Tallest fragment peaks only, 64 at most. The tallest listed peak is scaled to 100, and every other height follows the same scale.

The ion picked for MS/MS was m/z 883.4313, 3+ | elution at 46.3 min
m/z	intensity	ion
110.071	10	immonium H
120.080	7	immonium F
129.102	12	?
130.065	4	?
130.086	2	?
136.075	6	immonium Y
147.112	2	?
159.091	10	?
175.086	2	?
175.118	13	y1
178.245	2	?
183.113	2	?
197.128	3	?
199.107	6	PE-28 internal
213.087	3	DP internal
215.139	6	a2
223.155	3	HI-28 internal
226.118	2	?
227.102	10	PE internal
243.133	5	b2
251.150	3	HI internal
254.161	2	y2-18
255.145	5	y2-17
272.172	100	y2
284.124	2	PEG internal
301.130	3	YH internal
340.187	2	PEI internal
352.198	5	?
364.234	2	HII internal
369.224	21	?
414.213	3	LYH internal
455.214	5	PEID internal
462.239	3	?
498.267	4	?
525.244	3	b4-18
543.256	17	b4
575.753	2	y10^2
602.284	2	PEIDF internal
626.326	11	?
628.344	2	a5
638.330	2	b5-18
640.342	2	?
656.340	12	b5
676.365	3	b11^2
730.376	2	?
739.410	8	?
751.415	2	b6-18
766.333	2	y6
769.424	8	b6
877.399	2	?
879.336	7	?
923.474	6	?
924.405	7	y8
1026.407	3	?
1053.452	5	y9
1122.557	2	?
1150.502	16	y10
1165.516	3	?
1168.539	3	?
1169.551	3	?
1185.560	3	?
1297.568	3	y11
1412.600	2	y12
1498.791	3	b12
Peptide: (+42.01)-SLYHIIKPEIDFPEGTSEYDPR - good
Molecular formula: C121H178N28O39
Precursor error: -3.2 ppm
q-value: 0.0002
Order taken from the database: S1-L2, Y3-H4, K7-I10, G15-T16, S17-D20

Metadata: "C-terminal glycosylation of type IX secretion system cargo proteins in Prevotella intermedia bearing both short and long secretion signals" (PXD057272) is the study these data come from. Species of origin: Prevotella intermedia ATCC 25611 = DSM 20706. Conditions of this sample: strain: ATCC 25611; medium: brain-heart infusion and tryptic soy broth with hemin, vitamin K and cysteine; time: 24 h growth. The enzyme used for digestion was trypsin. Analysis was carried out on Orbitrap Fusion Lumos.